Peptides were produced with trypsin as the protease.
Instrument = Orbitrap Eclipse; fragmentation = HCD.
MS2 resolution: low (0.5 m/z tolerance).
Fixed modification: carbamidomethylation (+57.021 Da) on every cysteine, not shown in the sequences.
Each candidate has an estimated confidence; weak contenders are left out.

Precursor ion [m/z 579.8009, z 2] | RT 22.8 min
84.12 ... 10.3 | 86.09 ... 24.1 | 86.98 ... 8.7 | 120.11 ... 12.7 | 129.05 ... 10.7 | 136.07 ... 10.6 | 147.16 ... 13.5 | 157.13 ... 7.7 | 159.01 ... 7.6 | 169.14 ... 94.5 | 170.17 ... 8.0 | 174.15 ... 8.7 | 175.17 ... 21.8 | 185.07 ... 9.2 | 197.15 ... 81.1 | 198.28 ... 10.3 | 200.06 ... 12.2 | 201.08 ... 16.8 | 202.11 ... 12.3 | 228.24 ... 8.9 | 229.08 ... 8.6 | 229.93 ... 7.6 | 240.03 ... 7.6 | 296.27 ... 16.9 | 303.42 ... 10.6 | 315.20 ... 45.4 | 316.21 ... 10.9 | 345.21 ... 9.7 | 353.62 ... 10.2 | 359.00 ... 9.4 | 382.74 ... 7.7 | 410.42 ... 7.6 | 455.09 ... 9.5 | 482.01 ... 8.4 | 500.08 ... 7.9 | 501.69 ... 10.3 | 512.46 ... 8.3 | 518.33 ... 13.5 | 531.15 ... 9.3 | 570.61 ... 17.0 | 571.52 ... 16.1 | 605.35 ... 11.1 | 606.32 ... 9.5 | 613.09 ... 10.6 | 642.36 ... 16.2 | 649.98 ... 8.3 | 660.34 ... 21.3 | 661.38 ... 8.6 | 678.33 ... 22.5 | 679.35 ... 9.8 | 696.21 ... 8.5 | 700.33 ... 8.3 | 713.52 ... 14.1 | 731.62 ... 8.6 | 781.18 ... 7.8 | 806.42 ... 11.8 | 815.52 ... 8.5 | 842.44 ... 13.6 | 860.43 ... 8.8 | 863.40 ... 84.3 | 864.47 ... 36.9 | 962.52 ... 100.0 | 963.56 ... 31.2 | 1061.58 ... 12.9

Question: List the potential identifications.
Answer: PVVGQCTIER
Probability correct: 0.99
Close rivals: nothing close

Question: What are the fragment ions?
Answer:
175.17 → y1
518.33 → y4
678.33 → y5
806.42 → y6
863.40 → y7
962.52 → y8
482.01 → y8^2
1061.58 → y9
197.15 → b2
296.27 → b3
157.13 → y1-H2O
660.34 → y5-H2O
169.14 → a2
86.09 → Imm-L/I
661.38 → y5-H2O iso1
679.35 → y5 iso1
864.47 → y7 iso1
963.56 → y8 iso1